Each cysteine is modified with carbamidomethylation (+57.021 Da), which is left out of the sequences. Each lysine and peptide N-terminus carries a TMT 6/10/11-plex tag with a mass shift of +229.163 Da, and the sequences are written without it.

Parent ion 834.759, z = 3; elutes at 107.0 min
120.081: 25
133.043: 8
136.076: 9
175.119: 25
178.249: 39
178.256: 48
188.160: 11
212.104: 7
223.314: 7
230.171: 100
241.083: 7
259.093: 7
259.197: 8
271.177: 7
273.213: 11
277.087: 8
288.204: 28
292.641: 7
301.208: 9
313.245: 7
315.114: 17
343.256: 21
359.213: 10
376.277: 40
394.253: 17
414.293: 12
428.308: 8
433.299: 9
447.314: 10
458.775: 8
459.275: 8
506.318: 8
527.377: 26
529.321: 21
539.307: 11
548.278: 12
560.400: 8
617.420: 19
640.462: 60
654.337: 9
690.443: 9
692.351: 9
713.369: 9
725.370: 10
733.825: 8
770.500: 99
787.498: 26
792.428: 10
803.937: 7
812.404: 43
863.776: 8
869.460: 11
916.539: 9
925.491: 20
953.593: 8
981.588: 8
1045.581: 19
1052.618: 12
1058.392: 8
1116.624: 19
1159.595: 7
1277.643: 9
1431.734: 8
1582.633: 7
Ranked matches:
#1 LALLM[+15.9949]EEACATEISADM[+31.9898]K (0.90)
PTMs: oxidation on M5 and dioxidation on M17 | Chemical formula: C99[13C]8H182N22[15N]2O37S3 | Calculated monoisotopic mass: 2501.2469 Da | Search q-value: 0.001 | Protein's organism: Desulfitobacterium hafniense | Measured neutral mass: 2501.255 Da | Stretches of unproven order: C9-E12
Assigned peaks:
376.28,y1
539.31,y2
654.34,y3
725.37,y4
812.40,y5
925.49,y6
343.26,b1
414.29,b2
527.38,b3
640.46,b4
787.50,b5
916.54,b6
1045.58,b7
1116.62,b8
981.59,b7-CH4SO
1052.62,b8-CH4SO
133.04,imm C(cam)
230.17,tag ion

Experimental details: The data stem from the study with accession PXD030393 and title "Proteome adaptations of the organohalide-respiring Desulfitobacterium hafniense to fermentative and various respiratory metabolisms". Sample origin: Desulfitobacterium hafniense DCB-2. Conditions of this sample: strain: DCB-2; material: cells; extract: OFF-Gel peptide fraction; fraction: 01. Cleavage enzyme: trypsin. Acquisition: HCD on Orbitrap Fusion Lumos.